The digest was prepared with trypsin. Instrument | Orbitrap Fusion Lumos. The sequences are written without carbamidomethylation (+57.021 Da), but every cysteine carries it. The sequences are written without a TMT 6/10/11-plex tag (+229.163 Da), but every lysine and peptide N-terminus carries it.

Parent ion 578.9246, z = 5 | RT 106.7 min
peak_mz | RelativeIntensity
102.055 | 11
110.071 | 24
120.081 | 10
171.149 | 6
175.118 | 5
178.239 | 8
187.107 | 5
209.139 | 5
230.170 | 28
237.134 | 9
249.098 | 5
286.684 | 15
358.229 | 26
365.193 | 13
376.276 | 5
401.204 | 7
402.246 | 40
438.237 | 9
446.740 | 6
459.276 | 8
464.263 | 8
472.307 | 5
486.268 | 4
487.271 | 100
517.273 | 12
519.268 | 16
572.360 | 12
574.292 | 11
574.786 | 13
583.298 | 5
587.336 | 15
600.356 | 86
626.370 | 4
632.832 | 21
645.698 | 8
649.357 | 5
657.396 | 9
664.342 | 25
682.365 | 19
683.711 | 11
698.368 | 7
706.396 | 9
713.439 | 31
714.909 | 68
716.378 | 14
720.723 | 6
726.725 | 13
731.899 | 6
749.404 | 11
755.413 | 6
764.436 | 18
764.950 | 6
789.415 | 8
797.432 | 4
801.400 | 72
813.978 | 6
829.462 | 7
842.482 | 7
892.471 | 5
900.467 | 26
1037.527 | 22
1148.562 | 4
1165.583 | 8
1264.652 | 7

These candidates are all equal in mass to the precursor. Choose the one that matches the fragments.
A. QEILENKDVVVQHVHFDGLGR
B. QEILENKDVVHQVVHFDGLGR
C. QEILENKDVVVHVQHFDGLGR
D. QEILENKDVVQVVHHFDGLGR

A = QEILENKDVVVQHVHFDGLGR.

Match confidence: high
Fragment matches: [(175.118, "y1"), (402.246, "y4"), (517.273, "y5"), (664.342, "y6"), (801.400, "y7"), (401.204, "y7++"), (900.467, "y8"), (1037.527, "y9"), (519.268, "y9++"), (1165.583, "y10"), (583.298, "y10++"), (1264.652, "y11"), (632.832, "y11++"), (682.365, "y12++"), (731.899, "y13++"), (789.415, "y14++"), (645.698, "y15+++"), (683.711, "y16+++"), (726.725, "y17+++"), (358.229, "b1"), (487.271, "b2"), (600.356, "b3"), (713.439, "b4"), (842.482, "b5"), (657.396, "b7++"), (714.909, "b8++"), (764.436, "b9++"), (813.978, "b10++"), (1148.562, "y10-NH3"), (574.292, "y10-H2O++"), (574.786, "y10-NH3++"), (706.396, "b8-NH3++"), (459.276, "a2"), (572.360, "a3"), (209.139, "internal HV-CO"), (237.134, "internal HV"), (365.193, "internal VQH"), (464.263, "internal VVQH"), (472.307, "internal NK"), (587.336, "internal NKD"), (716.378, "internal ENKD"), (102.055, "E immonium"), (110.071, "H immonium"), (120.081, "F immonium"), (230.170, "whole tag")]